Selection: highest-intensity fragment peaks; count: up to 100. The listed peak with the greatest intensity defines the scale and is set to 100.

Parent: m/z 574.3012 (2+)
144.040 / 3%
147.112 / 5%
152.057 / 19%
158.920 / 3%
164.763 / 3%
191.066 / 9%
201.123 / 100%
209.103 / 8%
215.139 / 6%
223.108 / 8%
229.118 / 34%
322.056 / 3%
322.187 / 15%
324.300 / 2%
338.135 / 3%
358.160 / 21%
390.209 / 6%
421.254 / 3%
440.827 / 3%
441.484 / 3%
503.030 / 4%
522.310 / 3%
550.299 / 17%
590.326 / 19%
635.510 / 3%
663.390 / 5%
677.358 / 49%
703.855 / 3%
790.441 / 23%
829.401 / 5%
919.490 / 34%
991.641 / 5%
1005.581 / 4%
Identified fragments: {"201.123": "a2", "229.118": "b2", "358.160": "b3", "390.209": "y3", "590.326": "y5", "677.358": "y6", "790.441": "y7", "919.490": "y8"}
Hits:
- DIELSSIQSR (very high, 99%)
Calculated monoisotopic mass: 1146.5881 Da
Precursor mass error: -0.2 ppm
Share of listed intensity explained: 67%
Backbone bonds with an ion: 5 of 9
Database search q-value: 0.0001
Source protein: MYOsin heavy chain structural genes (myo-5, Q21000)

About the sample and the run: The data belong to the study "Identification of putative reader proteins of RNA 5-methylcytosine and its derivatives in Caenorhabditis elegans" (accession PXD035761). The sample is from Caenorhabditis elegans. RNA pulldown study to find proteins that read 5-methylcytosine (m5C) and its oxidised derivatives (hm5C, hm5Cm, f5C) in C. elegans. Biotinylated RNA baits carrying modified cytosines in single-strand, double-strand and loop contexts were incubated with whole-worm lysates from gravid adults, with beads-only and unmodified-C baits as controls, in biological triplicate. Recorded for this sample: material: whole worm lysate, RNA bait pulldown; time: gravid adult; medium: NGM plates with E. coli HB101. The peptides come from proteins digested with trypsin. Instrument of acquisition: Q Exactive. Processing: isotope clusters collapsed and converted to charge 1; other peaks left as measured.